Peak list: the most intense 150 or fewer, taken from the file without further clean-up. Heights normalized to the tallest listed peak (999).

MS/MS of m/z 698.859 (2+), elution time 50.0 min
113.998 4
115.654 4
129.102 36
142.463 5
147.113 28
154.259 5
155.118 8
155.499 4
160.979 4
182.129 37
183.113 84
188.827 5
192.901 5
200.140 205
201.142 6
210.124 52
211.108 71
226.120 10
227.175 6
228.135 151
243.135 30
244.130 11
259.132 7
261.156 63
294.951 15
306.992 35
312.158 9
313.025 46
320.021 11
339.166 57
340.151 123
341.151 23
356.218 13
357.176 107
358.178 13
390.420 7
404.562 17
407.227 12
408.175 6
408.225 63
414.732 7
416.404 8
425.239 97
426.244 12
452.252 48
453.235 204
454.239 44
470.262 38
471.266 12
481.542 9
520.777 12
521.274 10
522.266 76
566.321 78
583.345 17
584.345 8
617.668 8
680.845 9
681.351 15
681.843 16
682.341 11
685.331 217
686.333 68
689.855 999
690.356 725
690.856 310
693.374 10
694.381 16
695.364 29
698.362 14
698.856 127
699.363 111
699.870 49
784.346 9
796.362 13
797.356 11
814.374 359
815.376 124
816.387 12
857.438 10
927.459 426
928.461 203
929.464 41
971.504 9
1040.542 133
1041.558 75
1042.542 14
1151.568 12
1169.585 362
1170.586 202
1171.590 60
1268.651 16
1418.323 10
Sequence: QVEILEYNFNK
How sure: 99%
Formula: C64H97N15O20
Monoisotopic mass: 1395.7034 Da
Matched intensity: 90%
Cleavages seen: 10 of 10
Source protein: Homeodomain-only protein (HOPX, Q9BPY8)
Organism: Homo sapiens
Residues the ladder does not order: none
Assigned peaks: 689.855 = prec-H2O++ | 690.356 = prec-H2O++ isotope | 927.459 = y7 | 1169.585 = y9 | 814.374 = y6 | 690.856 = prec-H2O++ 2nd isotope | 685.331 = y5 | 200.140 = a2 | 453.235 = b4-NH3 | 928.461 = y7 isotope | 1170.586 = y9 isotope | 228.135 = b2 | 1040.542 = y8 | 698.856 = prec++ | 815.376 = y6 isotope | 340.151 = b3-NH3 | 699.363 = prec++ isotope | 357.176 = b3 | 566.321 = b5-NH3 | 522.266 = y4 | 211.108 = b2-NH3 | 686.333 = y5 isotope | 261.156 = y2 | 408.225 = y3 | 1171.590 = y9 2nd isotope | 339.166 = b3-H2O | 210.124 = b2-H2O | 699.870 = prec++ 2nd isotope | 452.252 = b4-H2O | 454.239 = b4-NH3 isotope | 929.464 = y7 2nd isotope | 470.262 = b4 | 129.102 = y1-H2O | 243.135 = int EI | 695.364 = b6-NH3 | 147.113 = y1 | 341.151 = b3-NH3 isotope | 583.345 = b5 | 694.381 = b6-H2O | 1268.651 = y10 | 358.178 = b3 isotope | 796.362 = y6-H2O | 356.218 = int EIL | 520.777 = y8++ | 471.266 = b4 isotope | 1151.568 = y9-H2O | 244.130 = y2-NH3 | 857.438 = b7-H2O | 521.274 = y8++ isotope | 584.345 = b5 isotope | 227.175 = int IL | 201.142 = a2 isotope

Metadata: The sample was taken from Homo sapiens. The fragmentation method was HCD.